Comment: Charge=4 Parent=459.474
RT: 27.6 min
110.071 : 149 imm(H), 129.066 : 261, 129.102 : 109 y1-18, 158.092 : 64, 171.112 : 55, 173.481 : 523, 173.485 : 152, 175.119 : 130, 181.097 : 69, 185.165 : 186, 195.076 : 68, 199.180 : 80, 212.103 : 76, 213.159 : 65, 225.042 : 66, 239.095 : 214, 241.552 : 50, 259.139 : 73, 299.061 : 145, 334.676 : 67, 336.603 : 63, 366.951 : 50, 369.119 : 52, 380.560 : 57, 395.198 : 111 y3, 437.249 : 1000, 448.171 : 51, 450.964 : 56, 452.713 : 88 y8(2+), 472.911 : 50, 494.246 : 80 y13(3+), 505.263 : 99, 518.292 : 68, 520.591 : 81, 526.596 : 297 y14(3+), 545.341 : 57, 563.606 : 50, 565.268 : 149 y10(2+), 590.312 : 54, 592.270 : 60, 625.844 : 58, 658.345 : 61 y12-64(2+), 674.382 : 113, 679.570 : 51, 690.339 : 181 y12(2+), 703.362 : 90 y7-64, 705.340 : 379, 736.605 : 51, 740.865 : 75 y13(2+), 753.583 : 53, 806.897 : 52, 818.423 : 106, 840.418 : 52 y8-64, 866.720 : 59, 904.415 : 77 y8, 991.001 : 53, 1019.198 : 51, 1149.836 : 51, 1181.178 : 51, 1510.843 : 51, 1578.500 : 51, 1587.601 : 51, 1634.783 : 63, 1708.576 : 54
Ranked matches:
1) EQPTLHPQHGSVEM[Oxidation]TK, high
Formula: C77H123N23O27S
Calculated mass: 1833.8679 Da
Share of listed intensity explained: 21%
Bond coverage: 6 of 15
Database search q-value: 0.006
Protein match: Uncharacterized protein (CHLRE_02g086600v5, A8I8N5)
Taxon: Chlamydomonas reinhardtii
Neutral mass: 1833.867 Da

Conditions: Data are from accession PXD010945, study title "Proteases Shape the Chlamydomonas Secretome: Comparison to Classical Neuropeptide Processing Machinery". Origin (species): Chlamydomonas reinhardtii. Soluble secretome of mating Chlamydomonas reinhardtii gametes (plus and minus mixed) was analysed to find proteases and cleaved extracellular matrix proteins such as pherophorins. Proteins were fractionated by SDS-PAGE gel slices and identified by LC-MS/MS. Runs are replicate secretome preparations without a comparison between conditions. Peptides were generated by digestion with trypsin. Tandem mass spectra were obtained on Orbitrap Fusion by means of HCD fragmentation.